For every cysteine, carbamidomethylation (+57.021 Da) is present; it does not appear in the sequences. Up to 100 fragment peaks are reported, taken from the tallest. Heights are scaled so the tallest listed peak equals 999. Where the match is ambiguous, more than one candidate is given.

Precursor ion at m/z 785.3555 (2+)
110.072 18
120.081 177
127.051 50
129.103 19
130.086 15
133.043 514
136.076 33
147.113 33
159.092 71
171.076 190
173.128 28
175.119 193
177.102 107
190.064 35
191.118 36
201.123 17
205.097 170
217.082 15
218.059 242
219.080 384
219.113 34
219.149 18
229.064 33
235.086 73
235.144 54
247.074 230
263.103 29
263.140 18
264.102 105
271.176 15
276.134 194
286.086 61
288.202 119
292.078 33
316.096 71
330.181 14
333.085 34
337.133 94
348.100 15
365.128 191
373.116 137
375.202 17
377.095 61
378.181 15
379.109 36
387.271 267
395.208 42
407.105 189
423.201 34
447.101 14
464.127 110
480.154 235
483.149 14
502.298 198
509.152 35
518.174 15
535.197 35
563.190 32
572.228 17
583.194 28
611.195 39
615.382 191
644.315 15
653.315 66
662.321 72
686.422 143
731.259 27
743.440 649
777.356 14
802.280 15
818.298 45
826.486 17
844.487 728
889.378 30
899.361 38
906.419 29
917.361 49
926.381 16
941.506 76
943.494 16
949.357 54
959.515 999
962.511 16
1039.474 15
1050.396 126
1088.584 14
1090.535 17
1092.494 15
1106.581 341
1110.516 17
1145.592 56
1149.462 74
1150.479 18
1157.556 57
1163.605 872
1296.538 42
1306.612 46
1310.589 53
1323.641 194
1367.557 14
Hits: {"DMCGFDTGALDVIR": "confident, 99%"}
Elemental formula: C65H104N18O23S2; Monoisotopic mass: 1568.6963 Da; Intensity explained: 76%; Protein: RNA-binding protein RO60 (RO60, P10155); Location: 518-531; Precursor neutral mass: 1568.696 Da
Fragment ions: 175.119 y1, 288.202 y2, 387.271 y3, 502.298 y4, 615.382 y5, 686.422 y6, 743.440 y7, 844.487 y8, 959.515 y9, 1106.581 y10, 1163.605 y11, 1323.641 y12, 662.321 y12(2+), 247.074 b2, 407.105 b3, 464.127 b4, 611.195 b5, 271.176 y2-17, 941.506 y9-18, 1145.592 y11-18, 1306.612 y12-17, 653.315 y12-18(2+), 229.064 b2-18, 1050.396 b10-18, 219.080 a2, 379.109 a3, 177.102 int GF-28, 190.064 int CG-28, 205.097 int GF, 217.082 int DT, 218.059 int CG, 263.103 int FD, 292.078 int MC, 365.128 int CGF, 480.154 int CGFD, 120.081 immonium F, 133.043 immonium C(cam)

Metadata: The specimen is from Homo sapiens. Sample conditions: run type: fraction series; strain: Hep3B; material: cells; health: hepatocellular carcinoma; method: Q Exactive, data-dependent LC-MS/MS; fraction: fraction 5. The experiment used HCD for fragmentation.